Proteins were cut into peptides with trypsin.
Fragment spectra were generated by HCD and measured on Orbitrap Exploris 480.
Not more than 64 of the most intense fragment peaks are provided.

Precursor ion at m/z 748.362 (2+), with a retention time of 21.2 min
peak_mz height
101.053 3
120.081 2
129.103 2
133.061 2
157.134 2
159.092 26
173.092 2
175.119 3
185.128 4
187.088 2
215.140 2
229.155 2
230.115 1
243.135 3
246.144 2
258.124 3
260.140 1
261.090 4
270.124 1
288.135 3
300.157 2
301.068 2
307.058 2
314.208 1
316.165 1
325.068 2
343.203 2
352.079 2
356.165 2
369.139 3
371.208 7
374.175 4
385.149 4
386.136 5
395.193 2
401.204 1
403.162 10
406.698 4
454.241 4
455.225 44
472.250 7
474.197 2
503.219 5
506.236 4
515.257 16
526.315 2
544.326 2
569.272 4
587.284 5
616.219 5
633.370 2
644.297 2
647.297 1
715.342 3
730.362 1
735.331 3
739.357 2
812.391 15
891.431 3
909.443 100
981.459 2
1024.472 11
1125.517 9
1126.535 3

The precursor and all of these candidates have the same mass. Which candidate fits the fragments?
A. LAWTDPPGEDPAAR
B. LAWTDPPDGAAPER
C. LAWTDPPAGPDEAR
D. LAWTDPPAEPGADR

LAWTDPPAEPGADR, labeled D. b and y ion matches: 12 for A, 12 for B, 13 for C and 15 for D.

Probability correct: 0.99
Peak labels:
- 157.134: a2
- 159.092: W immonium
- 175.119: y1
- 185.128: b2
- 258.124: internal AW
- 260.140: internal WT-CO
- 270.124: internal WT-H2O
- 288.135: internal WT
- 371.208: b3
- 385.149: internal WTD-H2O
- 395.193: internal PPAE
- 403.162: internal WTD
- 406.698: y8++
- 454.241: b4-H2O
- 455.225: y9++
- 472.250: b4
- 474.197: internal AWTD
- 515.257: y5
- 569.272: b5-H2O
- 587.284: b5
- 644.297: y6
- 647.297: y12-H2O++
- 715.342: y7
- 739.357: prec-H2O++
- 812.391: y8
- 891.431: y9-H2O
- 909.443: y9
- 981.459: b9
- 1024.472: y10
- 1125.517: y11